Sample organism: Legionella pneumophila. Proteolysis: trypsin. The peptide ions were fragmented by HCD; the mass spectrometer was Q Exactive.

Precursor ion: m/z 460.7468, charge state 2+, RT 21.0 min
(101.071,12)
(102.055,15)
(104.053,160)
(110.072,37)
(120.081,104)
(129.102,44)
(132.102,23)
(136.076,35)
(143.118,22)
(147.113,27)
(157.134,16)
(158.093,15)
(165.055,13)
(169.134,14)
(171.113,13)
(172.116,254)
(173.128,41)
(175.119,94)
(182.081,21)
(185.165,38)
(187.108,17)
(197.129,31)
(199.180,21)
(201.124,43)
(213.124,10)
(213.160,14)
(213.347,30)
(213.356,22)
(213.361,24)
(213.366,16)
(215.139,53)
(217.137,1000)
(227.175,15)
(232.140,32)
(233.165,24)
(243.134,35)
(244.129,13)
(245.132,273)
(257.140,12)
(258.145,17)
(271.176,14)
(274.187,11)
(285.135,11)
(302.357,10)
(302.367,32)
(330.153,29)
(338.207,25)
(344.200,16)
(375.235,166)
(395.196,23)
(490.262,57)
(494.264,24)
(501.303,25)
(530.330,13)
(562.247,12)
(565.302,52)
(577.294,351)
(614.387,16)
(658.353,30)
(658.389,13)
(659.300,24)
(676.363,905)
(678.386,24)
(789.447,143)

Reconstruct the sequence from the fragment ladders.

Precursor record: m/z 460.7468 | charge 2+ | neutral mass 919.479 Da.

y ladder, read from the C-terminal end, beginning with water plus a proton (19.018):
y1 175.119: +156.101 = R
y3 375.235: +200.116 = maybe L/I + S, or T + V; order not shown
y4 490.262: +115.027 = D
y5 577.294: +87.032 = S
y6 676.363: +99.069 = V
y7 789.447: +113.084 = L/I
Step from the last y ion to MH+: 131.04 = M

b series, N-terminal residue first, counted from a proton (1.007):
b2 245.132: +244.125 = maybe F + P, or L/I + M; order not shown
b3 344.200: +99.068 = V

Reading, N- to C-terminus: MLVSD<gap 200.116>R (unresolved stretches are given as masses). I and L are not distinguished.

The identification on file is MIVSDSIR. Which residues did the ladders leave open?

200.116: SI, 200.116 by calculation
The whole peptide comes to 919.480 Da, against 919.479 measured.

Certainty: 99%
Identified fragments: 217.137 [a2+] | 676.363 [y6+] | 577.294 [y5+] | 245.132 [b2+] | 375.235 [y3+] | 104.053 [immonium M] | 789.447 [y7+] | 175.119 [y1+] | 490.262 [y4+] | 201.124 [internal-SI] | 173.128 [internal-SI-CO] | 185.165 [internal-IV-CO] | 658.353 [y6-H2O+] | 187.108 [internal-VS] | 344.200 [b3+] | 158.093 [y1-NH3+] | 271.176 [y2-NH3+] | 213.160 [internal-IV]